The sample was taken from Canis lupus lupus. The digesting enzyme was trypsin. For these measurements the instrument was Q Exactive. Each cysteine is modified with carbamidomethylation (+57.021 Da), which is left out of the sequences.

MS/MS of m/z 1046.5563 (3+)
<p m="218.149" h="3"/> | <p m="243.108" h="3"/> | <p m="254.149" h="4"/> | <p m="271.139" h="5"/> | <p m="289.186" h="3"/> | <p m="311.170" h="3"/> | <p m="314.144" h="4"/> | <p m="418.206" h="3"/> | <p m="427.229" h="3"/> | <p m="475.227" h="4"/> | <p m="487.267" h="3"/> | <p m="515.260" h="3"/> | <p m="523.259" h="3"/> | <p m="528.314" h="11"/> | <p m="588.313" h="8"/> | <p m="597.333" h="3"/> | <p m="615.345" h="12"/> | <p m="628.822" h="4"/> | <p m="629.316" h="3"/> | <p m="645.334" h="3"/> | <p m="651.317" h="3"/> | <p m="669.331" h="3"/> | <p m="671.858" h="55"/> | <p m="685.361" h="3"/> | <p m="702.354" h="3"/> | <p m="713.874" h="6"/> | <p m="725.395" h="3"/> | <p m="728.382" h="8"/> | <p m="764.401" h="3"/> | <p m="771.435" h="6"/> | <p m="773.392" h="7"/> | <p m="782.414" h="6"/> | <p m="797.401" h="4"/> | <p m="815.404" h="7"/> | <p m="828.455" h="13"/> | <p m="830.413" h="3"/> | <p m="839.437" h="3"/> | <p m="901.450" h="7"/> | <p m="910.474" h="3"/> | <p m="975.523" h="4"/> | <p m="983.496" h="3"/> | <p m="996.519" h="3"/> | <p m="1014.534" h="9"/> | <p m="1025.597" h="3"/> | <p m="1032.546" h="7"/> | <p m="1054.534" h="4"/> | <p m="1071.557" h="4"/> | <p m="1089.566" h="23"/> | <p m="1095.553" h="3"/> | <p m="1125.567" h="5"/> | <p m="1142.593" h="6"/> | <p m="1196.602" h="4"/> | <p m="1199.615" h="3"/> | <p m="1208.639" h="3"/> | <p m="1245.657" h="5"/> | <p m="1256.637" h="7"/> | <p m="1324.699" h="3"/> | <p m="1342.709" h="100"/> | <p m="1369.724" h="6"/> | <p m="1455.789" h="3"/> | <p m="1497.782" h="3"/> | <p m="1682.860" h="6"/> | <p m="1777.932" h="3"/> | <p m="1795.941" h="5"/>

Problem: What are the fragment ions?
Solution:
218.149 → y2 +AK
289.186 → y3 +A
528.314 → y6 +PAA
615.345 → y7 +S
771.435 → y9 +GV
828.455 → y10 +G
975.523 → y11 +F
1032.546 → y12 +G
1089.566 → y13 +G
1245.657 → y15 +GV
1342.709 → y16 +P
671.858 → y16++
1455.789 → y17 +I
271.139 → b3 +AAQ
418.206 → b4 +F
475.227 → b5 +G
588.313 → b6 +L
645.334 → b7 +G
702.354 → b8 +G
773.392 → b9 +A
830.413 → b10 +G
901.450 → b11 +A
1014.534 → b12 +L
1071.557 → b13 +G
1142.593 → b14 +A
1199.615 → b15 +G
1256.637 → b16 +G
1369.724 → b17 +L
1497.782 → b19 +GA
1682.860 → b22 +GGA
1795.941 → b23 +I
597.333 → y7-H2O
1324.699 → y16-H2O
996.519 → b12-H2O
1054.534 → b13-NH3
1125.567 → b14-NH3
1777.932 → b23-H2O
243.108 → int(GGAG)
254.149 → int(PGV)
311.170 → int(PGVG)
515.260 → int(PGVGGF)

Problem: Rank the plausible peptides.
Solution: AAQFGLGGAGALGAGGLGAGGAIPGVGGFGGVSPAAAAK
Conf.: secure, 99%

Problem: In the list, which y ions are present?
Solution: y2, y3, y6, y7, y9, y10, y11, y12, y13, y15, y16 and y17.